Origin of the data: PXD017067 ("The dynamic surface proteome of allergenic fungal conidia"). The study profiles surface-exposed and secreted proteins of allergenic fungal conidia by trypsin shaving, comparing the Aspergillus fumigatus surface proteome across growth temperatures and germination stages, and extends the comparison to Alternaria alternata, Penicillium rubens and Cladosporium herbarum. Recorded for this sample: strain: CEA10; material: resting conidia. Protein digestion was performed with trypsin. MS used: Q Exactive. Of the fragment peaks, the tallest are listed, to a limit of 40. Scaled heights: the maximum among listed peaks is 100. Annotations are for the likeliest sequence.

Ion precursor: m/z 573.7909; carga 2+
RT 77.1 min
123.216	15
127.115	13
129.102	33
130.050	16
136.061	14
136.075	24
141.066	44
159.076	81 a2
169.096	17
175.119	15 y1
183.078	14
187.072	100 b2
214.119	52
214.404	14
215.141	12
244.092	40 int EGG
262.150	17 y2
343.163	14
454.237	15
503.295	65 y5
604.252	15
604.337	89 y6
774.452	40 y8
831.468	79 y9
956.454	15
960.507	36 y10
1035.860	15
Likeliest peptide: GEEGGLTGALSR
Match confidence: 99%
Mods: none; Elemental formula: C46H79N15O19; Mass error: -0.4 ppm; Intensity explained: 62%; Order not shown by the fragments: G1-E2, G5-L6, G8-L10